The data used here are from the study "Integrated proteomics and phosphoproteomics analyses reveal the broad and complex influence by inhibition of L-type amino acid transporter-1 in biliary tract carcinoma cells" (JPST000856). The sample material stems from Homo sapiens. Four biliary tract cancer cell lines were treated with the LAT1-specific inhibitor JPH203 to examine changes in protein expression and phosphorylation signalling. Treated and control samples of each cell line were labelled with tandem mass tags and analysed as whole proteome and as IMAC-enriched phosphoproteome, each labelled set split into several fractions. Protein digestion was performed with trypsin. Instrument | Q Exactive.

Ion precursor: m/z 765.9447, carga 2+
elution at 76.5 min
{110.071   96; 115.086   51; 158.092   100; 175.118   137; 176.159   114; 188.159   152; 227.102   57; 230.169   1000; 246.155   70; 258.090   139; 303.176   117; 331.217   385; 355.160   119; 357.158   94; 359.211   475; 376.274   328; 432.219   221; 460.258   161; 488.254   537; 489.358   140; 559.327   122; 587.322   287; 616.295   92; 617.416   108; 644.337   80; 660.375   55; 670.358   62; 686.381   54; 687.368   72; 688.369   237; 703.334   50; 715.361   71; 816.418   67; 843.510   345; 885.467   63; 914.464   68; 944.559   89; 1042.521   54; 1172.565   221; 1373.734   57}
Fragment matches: 376.27 y(1) +K(tmt) | 489.36 y(2) +L | 617.42 y(3) +Q | 843.51 y(5) +PE | 944.56 y(6) +T | 359.21 b(1) +(tmt)-E | 488.25 b(2) +E | 587.32 b(3) +V | 688.37 b(4) +T | 914.46 b(6) +PE | 1042.52 b(7) +Q | 670.36 b(4)-H2O | 331.22 a(1) | 460.26 a(2) | 559.33 a(3) | 660.38 a(4) | 227.10 int. PE | 355.16 int. PEQ | 230.17 intact tag
Suggested sequence: (tmt)-EEVTPEQLK(tmt) (0.99)
PTMs: a TMT 6/10/11-plex tag on the N-terminus and a TMT 6/10/11-plex tag on K9; Elemental formula: C62[13C]8H117N13[15N]2O22; Monoisotopic mass: 1529.8707 Da; Error: +2.7 ppm; Explained intensity: 69%; Organism: Homo sapiens